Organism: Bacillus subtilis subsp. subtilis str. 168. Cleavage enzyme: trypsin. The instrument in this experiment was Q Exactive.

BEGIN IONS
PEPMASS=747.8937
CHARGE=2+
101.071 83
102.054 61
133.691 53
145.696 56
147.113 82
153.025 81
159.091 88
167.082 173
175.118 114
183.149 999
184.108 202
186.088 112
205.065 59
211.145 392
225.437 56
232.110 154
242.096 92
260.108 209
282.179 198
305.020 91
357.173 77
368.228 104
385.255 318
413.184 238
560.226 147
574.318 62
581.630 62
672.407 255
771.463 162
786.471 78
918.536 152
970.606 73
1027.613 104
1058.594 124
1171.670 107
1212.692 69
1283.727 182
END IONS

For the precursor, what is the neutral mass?
Using (m/z − 1.00728) × 2, the mass is 1493.773 Da.

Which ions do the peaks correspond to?
175.12 → y1
385.26 → y3
672.41 → y6
771.46 → y7
918.54 → y8
260.11 → b2
368.23 → y3-NH3
1058.59 → y10-CH4SO
242.10 → b2-H2O
413.18 → b4-NH3
560.23 → b5-NH3
101.07 → a1
232.11 → a2

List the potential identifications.
1) QMLGM(+15.99)FVSTVPLR: firm

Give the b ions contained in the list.
b2.

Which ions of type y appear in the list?
y1, y3, y6, y7 and y8.

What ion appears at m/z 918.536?
m/z 918.536 = y8; the last 8 residues (FVSTVPLR), charge 1+.